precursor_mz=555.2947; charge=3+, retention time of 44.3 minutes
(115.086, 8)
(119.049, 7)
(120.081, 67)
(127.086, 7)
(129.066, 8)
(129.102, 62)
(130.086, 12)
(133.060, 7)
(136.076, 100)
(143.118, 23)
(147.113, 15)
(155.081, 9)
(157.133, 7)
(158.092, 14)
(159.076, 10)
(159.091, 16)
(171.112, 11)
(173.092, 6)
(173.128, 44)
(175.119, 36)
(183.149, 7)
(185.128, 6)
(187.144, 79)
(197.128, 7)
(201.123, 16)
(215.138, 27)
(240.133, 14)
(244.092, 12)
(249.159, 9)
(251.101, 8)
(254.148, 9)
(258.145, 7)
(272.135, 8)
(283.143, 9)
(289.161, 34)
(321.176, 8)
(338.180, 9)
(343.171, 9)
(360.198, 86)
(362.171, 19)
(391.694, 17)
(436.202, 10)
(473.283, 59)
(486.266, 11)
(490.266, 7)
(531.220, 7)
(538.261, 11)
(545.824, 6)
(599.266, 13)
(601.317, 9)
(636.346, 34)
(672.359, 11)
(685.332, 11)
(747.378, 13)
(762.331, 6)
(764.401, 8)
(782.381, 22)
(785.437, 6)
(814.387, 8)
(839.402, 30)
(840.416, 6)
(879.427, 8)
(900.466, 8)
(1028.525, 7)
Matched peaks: [(175.119, "y1+ +R"), (289.161, "y3+ +GG"), (360.198, "y4+ +A"), (473.283, "y5+ +L"), (636.346, "y6+ +Y"), (764.401, "y7+ +Q"), (879.427, "y8+ +D"), (215.138, "b2+ +TL"), (601.317, "b5+ +EKE"), (672.359, "b6+ +A"), (785.437, "b7+ +L"), (900.466, "b8+ +D"), (1028.525, "b9+ +Q"), (158.092, "y1-NH3+"), (272.135, "y3-NH3+"), (343.171, "y4-NH3+"), (747.378, "y7-NH3+"), (197.128, "b2-H2O+"), (187.144, "a2+"), (129.066, "int. AG"), (157.133, "int. AL-CO"), (185.128, "int. AL"), (240.133, "int. EK-H2O"), (244.092, "int. DQ"), (258.145, "int. EK"), (136.076, "imm Y")]
Suggested sequence: TLEKEALDQYLAGGR
Reliability: 99%
Mods: none | Elemental formula: C72H118N20O25 | Calculated monoisotopic mass: 1662.8577 Da | Error: +2.7 ppm | Share of listed intensity explained: 52% | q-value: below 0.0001 | Order not shown by the fragments: T1-L2, E3-E5

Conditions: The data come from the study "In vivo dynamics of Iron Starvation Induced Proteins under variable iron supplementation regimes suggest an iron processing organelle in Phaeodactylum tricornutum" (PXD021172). The material is from Phaeodactylum tricornutum. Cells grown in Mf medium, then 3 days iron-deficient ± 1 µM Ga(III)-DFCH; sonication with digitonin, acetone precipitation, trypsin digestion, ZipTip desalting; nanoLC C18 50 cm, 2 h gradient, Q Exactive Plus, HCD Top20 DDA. Experimental condition: material: cells. Enzyme used for proteolysis: trypsin. Instrument used: Q Exactive Plus.